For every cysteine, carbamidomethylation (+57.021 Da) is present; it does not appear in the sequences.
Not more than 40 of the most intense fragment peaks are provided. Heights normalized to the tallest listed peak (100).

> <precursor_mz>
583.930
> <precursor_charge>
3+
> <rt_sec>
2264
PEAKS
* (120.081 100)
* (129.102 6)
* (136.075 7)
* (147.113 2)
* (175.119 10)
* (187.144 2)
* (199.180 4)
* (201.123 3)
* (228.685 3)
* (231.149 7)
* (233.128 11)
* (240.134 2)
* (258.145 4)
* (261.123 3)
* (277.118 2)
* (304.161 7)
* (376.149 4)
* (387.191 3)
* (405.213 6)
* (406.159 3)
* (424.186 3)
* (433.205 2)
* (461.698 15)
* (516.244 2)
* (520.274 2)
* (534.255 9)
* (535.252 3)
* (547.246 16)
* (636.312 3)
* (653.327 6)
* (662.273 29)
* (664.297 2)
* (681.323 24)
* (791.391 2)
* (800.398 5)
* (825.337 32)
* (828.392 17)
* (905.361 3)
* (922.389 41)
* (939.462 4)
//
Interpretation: KEEFFFPYDNEER (0.99)
Mods: none | Formula: C81H108N18O26 | Share of listed intensity explained: 89% | Neutral mass: 1748.768 Da | Order not shown by the fragments: K1-E2
Peak annotations: 120.081 = imm(F), 136.075 = imm(Y), 175.119 = y1, 233.128 = internal-PY-CO, 240.134 = b2-H2O, 258.145 = b2, 261.123 = internal-PY, 277.118 = internal-EF, 304.161 = y2, 376.149 = internal-PYD, 387.191 = b3, 406.159 = internal-EEF, 424.186 = internal-EFF, 433.205 = y3, 461.698 = y7 2+, 516.244 = b4-H2O, 534.255 = b4, 547.246 = y4, 653.327 = a5, 662.273 = y5, 664.297 = b5-NH3, 681.323 = b5, 800.398 = a6, 825.337 = y6, 828.392 = b6, 905.361 = y7-NH3, 922.389 = y7

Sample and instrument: Protease: trypsin. Mass spectrometer Q Exactive HF, fragmentation HCD.